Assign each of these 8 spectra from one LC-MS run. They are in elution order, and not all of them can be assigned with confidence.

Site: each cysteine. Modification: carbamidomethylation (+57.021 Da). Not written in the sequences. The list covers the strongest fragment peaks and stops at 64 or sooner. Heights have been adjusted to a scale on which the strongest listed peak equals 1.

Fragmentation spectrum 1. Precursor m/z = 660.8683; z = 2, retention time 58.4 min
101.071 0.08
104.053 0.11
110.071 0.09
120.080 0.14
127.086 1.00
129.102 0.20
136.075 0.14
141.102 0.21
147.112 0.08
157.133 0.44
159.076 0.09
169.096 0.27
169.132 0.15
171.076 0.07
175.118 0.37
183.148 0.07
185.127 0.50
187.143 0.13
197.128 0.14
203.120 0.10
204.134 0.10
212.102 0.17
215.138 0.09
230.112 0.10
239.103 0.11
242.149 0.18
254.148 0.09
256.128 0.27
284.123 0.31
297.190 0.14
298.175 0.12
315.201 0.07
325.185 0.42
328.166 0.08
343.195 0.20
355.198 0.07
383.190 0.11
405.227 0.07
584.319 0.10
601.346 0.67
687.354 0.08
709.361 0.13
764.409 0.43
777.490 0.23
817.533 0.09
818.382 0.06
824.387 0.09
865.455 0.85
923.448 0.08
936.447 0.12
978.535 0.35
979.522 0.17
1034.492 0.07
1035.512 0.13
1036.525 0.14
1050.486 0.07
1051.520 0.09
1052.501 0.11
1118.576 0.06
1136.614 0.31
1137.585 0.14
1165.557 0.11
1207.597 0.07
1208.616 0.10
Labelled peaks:
- 865.455: y_7
- 601.346: y_5
- 185.127: b_2
- 157.133: a_2
- 764.409: y_6
- 325.185: b_4-H2O
- 175.118: y_1
- 978.535: y_8
- 1136.614: y_10
- 343.195: b_4
- 242.149: b_3
- 212.102: int. AGT-H2O
- 169.132: int. PV-CO
- 136.075: immonium Y
- 197.128: int. PV
- 187.143: int. TI-CO
- 104.053: immonium M
- 230.112: int. AGT
- 584.319: y_5-NH3
- 159.076: int. GT
- 215.138: int. TI
- 328.166: int. PVM
- 315.201: a_4
- 405.227: y_3
Leading candidate: IAGTITYPVMVR
Estimated confidence: 99%
Mass error: -3.9 ppm | Matched intensity: 52% | Taxon: Nitrospira moscoviensis

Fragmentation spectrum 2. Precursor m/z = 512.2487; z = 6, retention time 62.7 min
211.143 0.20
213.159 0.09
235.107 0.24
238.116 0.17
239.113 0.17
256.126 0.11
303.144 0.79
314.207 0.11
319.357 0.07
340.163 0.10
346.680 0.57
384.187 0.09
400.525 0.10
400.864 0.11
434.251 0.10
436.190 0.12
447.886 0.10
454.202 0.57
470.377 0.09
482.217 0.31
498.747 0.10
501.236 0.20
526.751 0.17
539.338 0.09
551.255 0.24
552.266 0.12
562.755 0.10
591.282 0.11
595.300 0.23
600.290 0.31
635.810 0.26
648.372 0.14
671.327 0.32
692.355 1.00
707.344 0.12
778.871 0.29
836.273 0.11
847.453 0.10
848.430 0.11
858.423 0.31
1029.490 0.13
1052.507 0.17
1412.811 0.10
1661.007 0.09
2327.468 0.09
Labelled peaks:
- 454.202: b_4
- 671.327: y_12²⁺
- 600.290: y_10²⁺
- 858.423: y_7
- 778.871: y_15²⁺
- 635.810: y_11²⁺
- 235.107: int. SF
- 551.255: b_5
- 595.300: y_18³⁺
- 211.143: int. PL
- 239.113: b_2
- 1052.507: y_9
- 526.751: y_9²⁺
- 1029.490: b_9
- 436.190: b_4-H2O
- 591.282: y_10-H2O²⁺
- 434.251: y_3
- 340.163: b_3
- 447.886: y_12³⁺
- 400.525: y_10³⁺
- 384.187: int. PSAAG
Leading candidate: THTNPLSFMPSAAGVGSAAAFGHSAEHMKR selected as M+1
Estimated confidence: 90%
Matched intensity: 47% | Taxon: Nitrospira moscoviensis

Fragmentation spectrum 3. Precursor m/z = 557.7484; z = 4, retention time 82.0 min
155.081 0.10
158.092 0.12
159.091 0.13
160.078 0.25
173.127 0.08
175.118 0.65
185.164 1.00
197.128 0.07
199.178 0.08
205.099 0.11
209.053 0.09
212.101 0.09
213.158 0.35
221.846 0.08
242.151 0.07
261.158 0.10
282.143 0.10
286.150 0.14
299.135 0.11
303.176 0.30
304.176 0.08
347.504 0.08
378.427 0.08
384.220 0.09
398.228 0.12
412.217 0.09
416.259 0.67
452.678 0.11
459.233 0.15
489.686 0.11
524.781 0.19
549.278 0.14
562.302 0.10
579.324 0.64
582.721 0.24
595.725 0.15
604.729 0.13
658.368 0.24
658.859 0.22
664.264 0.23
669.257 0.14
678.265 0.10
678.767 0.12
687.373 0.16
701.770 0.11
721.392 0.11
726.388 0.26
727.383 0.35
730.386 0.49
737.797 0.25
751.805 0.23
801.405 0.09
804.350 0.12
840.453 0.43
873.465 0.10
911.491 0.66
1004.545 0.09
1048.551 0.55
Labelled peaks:
- 416.259: y_3
- 175.118: y_1
- 579.324: y_4
- 303.176: y_2
- 726.388: y_5
- 751.805: b_13²⁺
- 595.725: b_11-H2O²⁺
- 286.150: y_2-NH3
- 669.257: b_12-H2O²⁺
- 604.729: b_11²⁺
- 158.092: y_1-NH3
- 678.767: b_12²⁺ M+1
- 205.099: a_2
- 489.686: b_9²⁺
- 562.302: y_4-NH3
- 873.465: y_6
- 678.265: b_12²⁺
Leading candidate: MTGSSLPEHETFFFYLQR with a calcium ion in place of two protons (+37.947 Da) (unlocalised)
Estimated confidence: 40%

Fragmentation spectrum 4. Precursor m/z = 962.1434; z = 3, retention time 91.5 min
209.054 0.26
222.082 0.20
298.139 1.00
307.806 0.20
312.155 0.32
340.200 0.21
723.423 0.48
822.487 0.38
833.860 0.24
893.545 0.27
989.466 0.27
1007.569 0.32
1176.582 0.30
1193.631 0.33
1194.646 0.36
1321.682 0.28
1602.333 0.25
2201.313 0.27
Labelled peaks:
- 298.139: int. PAE
- 723.423: y_6
- 822.487: y_7
- 1193.631: y_10
- 312.155: int. PVD
- 1007.569: y_9
- 1321.682: y_11
- 893.545: y_8
Leading candidate: FSPAEPVDPTSFSQAQWNAVLQAHVR selected as M+2
Estimated confidence: 50%

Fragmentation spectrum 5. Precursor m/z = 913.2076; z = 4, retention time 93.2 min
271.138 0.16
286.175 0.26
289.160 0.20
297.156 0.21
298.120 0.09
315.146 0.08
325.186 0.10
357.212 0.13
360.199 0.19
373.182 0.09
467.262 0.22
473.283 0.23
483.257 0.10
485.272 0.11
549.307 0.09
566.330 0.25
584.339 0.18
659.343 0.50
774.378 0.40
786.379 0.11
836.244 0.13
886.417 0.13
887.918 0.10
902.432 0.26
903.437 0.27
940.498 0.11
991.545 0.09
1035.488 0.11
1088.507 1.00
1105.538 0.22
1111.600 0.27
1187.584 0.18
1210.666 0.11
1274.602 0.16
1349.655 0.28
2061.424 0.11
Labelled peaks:
- 1088.507: y_9
- 659.343: y_6
- 774.378: y_7
- 903.437: y_8 M+1
- 902.432: y_8
- 286.175: b_3
- 566.330: b_6-H2O
- 473.283: y_4
- 467.262: b_5-H2O
- 297.156: int. PQA
- 289.160: y_2
- 360.199: y_3
- 1187.584: y_10
- 584.339: b_6
- 271.138: int. AAQ
- 1274.602: y_11
- 357.212: b_4
- 485.272: b_5
- 483.257: int. PGGLGT
- 325.186: int. QVP
- 315.146: int. WQ
Leading candidate: TLAAQVPGGLGTPSVHM(+15.99)APFPQAESVWQDGELANR selected as M+2
Estimated confidence: 80%
Other candidates: TLAAQVP(+15.99)GGLGTPSVHMAPFPQAESVWQDGELANR selected as M+2, 5%
Positional isomers that this scan does not fully resolve.
Taxon: Nitrospira moscoviensis

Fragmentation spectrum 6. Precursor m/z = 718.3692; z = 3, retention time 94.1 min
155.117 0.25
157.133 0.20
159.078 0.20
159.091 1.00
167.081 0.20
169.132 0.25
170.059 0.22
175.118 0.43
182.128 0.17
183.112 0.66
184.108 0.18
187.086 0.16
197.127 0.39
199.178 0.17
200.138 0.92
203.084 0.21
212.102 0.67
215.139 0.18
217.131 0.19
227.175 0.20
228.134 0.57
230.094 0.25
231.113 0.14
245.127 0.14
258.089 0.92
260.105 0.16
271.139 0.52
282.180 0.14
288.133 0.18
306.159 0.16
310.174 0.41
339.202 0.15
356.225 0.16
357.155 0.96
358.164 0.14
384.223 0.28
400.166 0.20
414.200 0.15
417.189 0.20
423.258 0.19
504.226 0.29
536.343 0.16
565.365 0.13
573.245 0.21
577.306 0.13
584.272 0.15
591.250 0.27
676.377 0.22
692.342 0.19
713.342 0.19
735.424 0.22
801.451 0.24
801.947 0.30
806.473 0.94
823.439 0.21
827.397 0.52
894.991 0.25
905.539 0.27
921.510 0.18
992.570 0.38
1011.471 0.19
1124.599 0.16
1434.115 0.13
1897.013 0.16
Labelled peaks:
- 357.155: int. VPC
- 806.473: y_7
- 200.138: a_2
- 228.134: b_2
- 271.139: int. GVN
- 310.174: y_2
- 992.570: y_9
- 504.226: int. PCVF
- 384.223: int. GVNL
- 905.539: y_8
- 423.258: y_3
- 713.342: b_6-H2O
- 1011.471: b_9-H2O
- 536.343: y_4
Leading candidate: QVPCVFSPNMSVGVNLLYK selected as M+1
Estimated confidence: 90%
Matched intensity: 33% | Taxon: Nitrospira moscoviensis

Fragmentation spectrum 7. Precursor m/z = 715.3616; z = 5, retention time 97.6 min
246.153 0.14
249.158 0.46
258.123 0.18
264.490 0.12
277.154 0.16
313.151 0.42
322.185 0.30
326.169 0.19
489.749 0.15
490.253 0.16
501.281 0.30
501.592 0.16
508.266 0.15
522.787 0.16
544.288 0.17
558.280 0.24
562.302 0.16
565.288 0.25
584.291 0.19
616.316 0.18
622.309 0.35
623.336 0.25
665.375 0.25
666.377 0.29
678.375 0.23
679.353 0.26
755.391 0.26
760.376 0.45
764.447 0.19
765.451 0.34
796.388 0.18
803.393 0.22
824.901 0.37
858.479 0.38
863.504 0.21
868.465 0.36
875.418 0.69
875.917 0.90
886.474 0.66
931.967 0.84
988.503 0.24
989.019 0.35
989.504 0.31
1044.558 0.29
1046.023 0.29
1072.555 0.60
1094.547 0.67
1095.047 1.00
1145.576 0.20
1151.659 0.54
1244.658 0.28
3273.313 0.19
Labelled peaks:
- 1095.047: y_19²⁺ M+1
- 875.917: y_15²⁺ M+1
- 931.967: y_16²⁺
- 875.418: y_15²⁺
- 1094.547: y_19²⁺
- 886.474: b_7
- 1072.555: b_8
- 760.376: y_13²⁺
- 313.151: int. PNT
- 858.479: a_7
- 824.901: y_14²⁺
- 868.465: b_7-H2O
- 622.309: y_11²⁺
- 1046.023: y_18²⁺
- 1044.558: a_8
- 755.391: b_6-H2O
- 558.280: y_10²⁺
- 988.503: y_17²⁺
- 326.169: int. PDI
- 544.288: b_4-H2O
- 490.253: y_9²⁺ M+1
- 562.302: b_4
- 489.749: y_9²⁺
Leading candidate: EYLRPNLWPNTPDILTEYLQHGGRPAFMSR selected as M+1
Estimated confidence: 90%
Matched intensity: 58% | Taxon: Nitrospira moscoviensis

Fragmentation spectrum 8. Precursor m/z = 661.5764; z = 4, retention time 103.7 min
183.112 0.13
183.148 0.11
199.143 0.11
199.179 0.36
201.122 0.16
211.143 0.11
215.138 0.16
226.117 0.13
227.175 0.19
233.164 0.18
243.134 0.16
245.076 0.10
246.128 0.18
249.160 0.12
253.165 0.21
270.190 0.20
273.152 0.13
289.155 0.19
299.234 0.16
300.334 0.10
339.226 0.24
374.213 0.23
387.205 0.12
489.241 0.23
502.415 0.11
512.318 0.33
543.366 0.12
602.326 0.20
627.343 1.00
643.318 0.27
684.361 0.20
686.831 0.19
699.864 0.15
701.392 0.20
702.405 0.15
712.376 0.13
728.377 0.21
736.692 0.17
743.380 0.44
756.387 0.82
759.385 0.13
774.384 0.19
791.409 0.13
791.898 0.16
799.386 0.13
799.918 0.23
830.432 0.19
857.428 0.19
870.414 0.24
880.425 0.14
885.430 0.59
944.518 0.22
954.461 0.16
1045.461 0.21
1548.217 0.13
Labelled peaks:
- 627.343: b_5
- 756.387: b_6
- 885.430: b_7
- 743.380: y_13²⁺
- 512.318: b_4
- 799.918: y_14²⁺
- 253.165: b_2-NH3
- 1045.461: b_8
- 270.190: b_2
- 686.831: y_12²⁺
- 791.409: y_14-NH3²⁺
- 387.205: int. CLI
Leading candidate: LRIEDEECLILKEEDILGIFAS + a calcium ion in place of two protons (+37.947 Da) (site open)
Estimated confidence: 40%

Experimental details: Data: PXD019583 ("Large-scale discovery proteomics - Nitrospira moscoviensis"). Sample origin: Nitrospira moscoviensis. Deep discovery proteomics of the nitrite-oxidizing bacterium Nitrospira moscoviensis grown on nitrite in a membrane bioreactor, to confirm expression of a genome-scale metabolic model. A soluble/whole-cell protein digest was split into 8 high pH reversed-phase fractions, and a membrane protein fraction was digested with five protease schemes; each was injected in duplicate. Experimental condition: run type: fraction series; strain: M-1; genome: NZ_CP011801.1; material: cells; medium: NOB mineral salts medium with nitrite; setting: membrane bioreactor, steady state; extract: soluble protein fraction, high pH reversed-phase fractionated; fraction: high pH fraction 8. Proteins were digested with trypsin. The instrument in this experiment was Q Exactive.